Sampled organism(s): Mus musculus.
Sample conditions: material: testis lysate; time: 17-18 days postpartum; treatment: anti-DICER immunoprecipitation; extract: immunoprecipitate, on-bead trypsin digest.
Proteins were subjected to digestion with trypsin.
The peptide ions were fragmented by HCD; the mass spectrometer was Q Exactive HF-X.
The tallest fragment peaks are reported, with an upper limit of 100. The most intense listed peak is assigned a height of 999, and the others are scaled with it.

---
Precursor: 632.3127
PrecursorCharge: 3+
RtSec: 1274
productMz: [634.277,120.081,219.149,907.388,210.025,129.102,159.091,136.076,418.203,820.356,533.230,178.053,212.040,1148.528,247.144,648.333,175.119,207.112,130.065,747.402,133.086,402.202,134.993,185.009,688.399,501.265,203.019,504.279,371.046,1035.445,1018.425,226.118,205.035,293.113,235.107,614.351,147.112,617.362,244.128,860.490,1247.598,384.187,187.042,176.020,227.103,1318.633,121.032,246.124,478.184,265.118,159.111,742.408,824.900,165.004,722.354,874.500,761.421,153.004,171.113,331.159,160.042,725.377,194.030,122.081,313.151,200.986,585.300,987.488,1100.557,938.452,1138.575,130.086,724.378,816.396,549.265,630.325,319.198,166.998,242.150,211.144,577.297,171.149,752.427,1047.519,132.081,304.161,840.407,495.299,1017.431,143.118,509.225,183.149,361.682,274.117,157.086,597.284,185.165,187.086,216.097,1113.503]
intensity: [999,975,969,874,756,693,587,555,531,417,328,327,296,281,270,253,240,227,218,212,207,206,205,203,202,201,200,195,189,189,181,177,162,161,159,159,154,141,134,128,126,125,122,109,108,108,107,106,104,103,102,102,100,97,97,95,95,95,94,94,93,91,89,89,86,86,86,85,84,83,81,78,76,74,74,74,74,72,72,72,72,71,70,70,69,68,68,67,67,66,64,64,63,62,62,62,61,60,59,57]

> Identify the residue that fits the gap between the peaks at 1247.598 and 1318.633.
The peaks are 71.035 apart, matching alanine (A) with residue mass 71.037.

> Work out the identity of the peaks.
175.12 [y1]; 304.16 [y2]; 418.20 [y3]; 533.23 [y4]; 634.28 [y5]; 820.36 [y6]; 907.39 [y7]; 1035.45 [y8]; 1148.53 [y9]; 1247.60 [y10]; 1318.63 [y11]; 824.90 [y14²⁺]; 247.14 [b2]; 577.30 [b5]; 648.33 [b6]; 747.40 [b7]; 860.49 [b8]; 1017.43 [y8-H2O]; 1018.43 [y8-NH3]; 509.23 [y8-H2O²⁺]; 630.33 [b6-H2O]; 219.15 [a2]; 143.12 [internal AV-CO]; 171.11 [internal AV]; 207.11 [internal FS-CO]; 216.10 [internal QS]; 235.11 [internal FS]; 242.15 [internal LQ]; 244.13 [internal DK]; 246.12 [internal SW-CO]; 274.12 [internal SW]; 313.15 [internal SDK-H2O]; 331.16 [internal SDK]; 120.08 [F immonium]; 159.09 [W immonium]

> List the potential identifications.
VFSDKAVLQSWTDNER
Certainty: 0.99
Alternative assignments: none

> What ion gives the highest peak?
The peak at m/z 634.277 is assigned to y5, which represents the last 5 residues (TDNER), charge 1+.

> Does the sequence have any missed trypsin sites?
The peptide has 1, after K5.

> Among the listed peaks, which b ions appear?
b2, b5, b6, b7 and b8.

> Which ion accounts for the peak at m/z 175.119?
The peak at m/z 175.119 belongs to y1, i.e. the last residue (R), charge 1+.